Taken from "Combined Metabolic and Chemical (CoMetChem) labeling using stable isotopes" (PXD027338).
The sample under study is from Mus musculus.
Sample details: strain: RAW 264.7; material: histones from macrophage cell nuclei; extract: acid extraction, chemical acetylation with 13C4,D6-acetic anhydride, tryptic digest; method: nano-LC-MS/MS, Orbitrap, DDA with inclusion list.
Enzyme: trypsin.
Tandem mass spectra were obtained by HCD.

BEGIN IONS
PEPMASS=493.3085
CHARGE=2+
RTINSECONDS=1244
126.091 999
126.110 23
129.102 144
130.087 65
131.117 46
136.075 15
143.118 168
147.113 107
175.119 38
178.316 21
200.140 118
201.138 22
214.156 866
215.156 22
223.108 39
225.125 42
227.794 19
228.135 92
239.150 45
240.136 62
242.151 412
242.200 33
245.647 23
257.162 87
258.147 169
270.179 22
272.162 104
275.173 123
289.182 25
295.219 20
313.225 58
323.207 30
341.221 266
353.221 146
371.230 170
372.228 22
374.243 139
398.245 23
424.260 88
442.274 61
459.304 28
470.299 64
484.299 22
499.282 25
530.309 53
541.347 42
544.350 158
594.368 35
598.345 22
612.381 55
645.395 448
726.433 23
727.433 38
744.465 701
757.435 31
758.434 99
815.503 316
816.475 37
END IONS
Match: LQVVTAVQK
Est. probability: 0.65
Other candidates: LQVVTAQVK - 0.10; another sequence or form - 0.25
The peaks leave doubt about the order of one residue pair.
Fragment matches (best match):
- 147.113: y1+
- 275.173: y2+
- 374.243: y3+
- 645.395: y6+
- 744.465: y7+
- 242.151: b2+
- 341.221: b3+
- 612.381: b6+
- 129.102: y1-H2O+
- 130.087: y1-NH3+
- 257.162: y2-H2O+
- 258.147: y2-NH3+
- 727.433: y7-NH3+
- 225.125: b2-NH3+
- 323.207: b3-H2O+
- 594.368: b6-H2O+
- 214.156: a2+
- 313.225: a3+
- 484.299: p-H2O++
- 200.140: int QV-CO
- 228.135: int QV
- 272.162: int VTA
- 371.230: int VVTA